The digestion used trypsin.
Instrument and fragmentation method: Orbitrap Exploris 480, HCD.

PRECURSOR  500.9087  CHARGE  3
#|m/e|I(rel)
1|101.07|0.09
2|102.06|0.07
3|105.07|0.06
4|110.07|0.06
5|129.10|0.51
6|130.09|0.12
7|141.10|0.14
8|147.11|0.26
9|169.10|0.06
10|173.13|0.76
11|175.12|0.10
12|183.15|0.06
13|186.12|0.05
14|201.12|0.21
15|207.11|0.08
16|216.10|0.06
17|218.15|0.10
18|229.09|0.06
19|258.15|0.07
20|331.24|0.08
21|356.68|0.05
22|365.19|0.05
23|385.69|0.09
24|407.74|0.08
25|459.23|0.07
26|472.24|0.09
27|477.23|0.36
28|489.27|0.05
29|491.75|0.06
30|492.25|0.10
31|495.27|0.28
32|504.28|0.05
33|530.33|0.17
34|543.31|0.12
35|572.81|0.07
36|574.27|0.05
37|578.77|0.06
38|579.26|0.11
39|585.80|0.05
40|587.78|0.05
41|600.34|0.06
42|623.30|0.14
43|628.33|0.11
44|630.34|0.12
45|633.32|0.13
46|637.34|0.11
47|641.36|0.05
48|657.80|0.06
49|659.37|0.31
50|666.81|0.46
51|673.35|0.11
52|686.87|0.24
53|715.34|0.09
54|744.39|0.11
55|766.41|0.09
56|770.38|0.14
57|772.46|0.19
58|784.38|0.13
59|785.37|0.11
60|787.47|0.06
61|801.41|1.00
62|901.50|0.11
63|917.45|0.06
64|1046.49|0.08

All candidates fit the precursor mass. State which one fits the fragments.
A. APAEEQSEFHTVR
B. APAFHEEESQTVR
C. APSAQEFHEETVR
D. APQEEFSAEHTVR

Chosen: C (APSAQEFHEETVR). Tally of matched b and y ions: 5 for A, 4 for B, 13 for C and 4 for D.

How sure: high, 99%
Fragment matches: 175.12 is y1; 504.28 is y4; 633.32 is y5; 770.38 is y6; 385.69 is y6++; 917.45 is y7; 459.23 is y7++; 1046.49 is y8; 587.78 is y9++; 623.30 is y10++; 666.81 is y11++; 715.34 is y12++; 477.23 is y12+++; 169.10 is b2; 578.77 is y9-H2O++; 579.26 is y9-NH3++; 657.80 is y11-H2O++; 141.10 is a2; 101.07 is immonium Q; 102.06 is immonium E; 110.07 is immonium H
Looks chimeric with: KVEDKEIEAQLAK, charge 3, m/z 500.95; its peaks: 147.11 is y1; 218.15 is y2; 331.24 is y3; 472.24 is b4; 530.33 is y5; 600.34 is b5; 659.37 is y6; 772.46 is y7; 901.50 is y8